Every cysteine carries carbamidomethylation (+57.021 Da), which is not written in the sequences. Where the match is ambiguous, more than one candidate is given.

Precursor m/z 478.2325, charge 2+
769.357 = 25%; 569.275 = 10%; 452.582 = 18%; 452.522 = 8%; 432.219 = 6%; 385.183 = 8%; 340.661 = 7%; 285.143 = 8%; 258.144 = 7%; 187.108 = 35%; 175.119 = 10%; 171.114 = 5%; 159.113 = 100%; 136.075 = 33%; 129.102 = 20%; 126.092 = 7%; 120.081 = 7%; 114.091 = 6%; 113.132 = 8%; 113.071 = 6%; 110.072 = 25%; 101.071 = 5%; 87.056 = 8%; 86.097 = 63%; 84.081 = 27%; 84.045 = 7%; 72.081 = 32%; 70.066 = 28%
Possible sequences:
1. SVAEHQER 98%
Mods: none; Formula: C38H62N14O15; Calculated monoisotopic mass: 954.4519 Da; Error: -1.5 ppm; Measured neutral mass: 954.450 Da; Peptide ends: one end was not made by the enzyme; Order taken from the database: S1-V2, Q6-E7
Interpreted peaks:
* 72.081 = imm V
* 84.045 = imm E-18
* 101.071 = imm Q
* 110.072 = imm H
* 159.113 = a2
* 171.114 = int VA
* 175.119 = y1
* 187.108 = b2
* 258.144 = b3
* 285.143 = y4(2+)
* 340.661 = y5-18(2+)
* 385.183 = y6(2+)
* 432.219 = y3
* 569.275 = y4
* 769.357 = y6

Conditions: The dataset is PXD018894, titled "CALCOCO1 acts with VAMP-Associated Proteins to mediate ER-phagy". The sample was taken from Homo sapiens. The sample: strain: Flp-In T-REx HEK293; material: cell lysate; genotype: stable expression of EGFP-CALCOCO1; treatment: bait: EGFP-CALCOCO1; extract: GFP immunoprecipitate. Digested with trypsin. The spectra come from Q Exactive, and fragmentation was by HCD.